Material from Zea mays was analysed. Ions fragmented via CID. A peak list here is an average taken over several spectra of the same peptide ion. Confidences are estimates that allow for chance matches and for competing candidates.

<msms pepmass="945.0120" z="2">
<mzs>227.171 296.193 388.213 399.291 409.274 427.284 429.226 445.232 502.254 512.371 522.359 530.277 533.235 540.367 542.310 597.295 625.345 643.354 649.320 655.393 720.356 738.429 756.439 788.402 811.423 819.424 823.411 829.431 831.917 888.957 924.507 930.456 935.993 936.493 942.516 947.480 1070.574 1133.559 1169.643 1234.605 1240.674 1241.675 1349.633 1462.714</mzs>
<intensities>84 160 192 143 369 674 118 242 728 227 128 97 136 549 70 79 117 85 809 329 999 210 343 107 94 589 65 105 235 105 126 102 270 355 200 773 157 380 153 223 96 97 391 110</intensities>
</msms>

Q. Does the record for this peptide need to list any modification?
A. No, there is none to report.

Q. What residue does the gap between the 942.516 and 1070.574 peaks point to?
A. With a residue mass of 128.059, glutamine (Q) matches the gap of 128.058.

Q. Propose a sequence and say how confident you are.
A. ILSLIDTWQVAFGGPSGK (near certain)

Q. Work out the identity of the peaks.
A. 388.213 [y4] | 445.232 [y5] | 502.254 [y6] | 649.320 [y7] | 720.356 [y8] | 819.424 [y9] | 947.480 [y10] | 1133.559 [y11] | 1234.605 [y12] | 1349.633 [y13] | 1462.714 [y14] | 788.402 [y15^2] | 831.917 [y16^2] | 227.171 [b2] | 427.284 [b4] | 540.367 [b5] | 655.393 [b6] | 756.439 [b7] | 942.516 [b8] | 1070.574 [b9] | 1169.643 [b10] | 1240.674 [b11] | 930.456 [y10-NH3] | 296.193 [b3-H2O] | 409.274 [b4-H2O] | 522.359 [b5-H2O] | 738.429 [b7-H2O] | 924.507 [b8-H2O] | 399.291 [a4] | 512.371 [a5] | 935.993 [prec-H2O^2] | 936.493 [prec-NH3^2] | 429.226 [int(SLID)] | 1241.675 [b11 M+1]

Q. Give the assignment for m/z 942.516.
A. Peak at m/z 942.516, assigned b8: the first 8 residues (ILSLIDTW), charge 1+.

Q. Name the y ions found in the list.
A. y4, y5, y6, y7, y8, y9, y10, y11, y12, y13, y14, y15 and y16.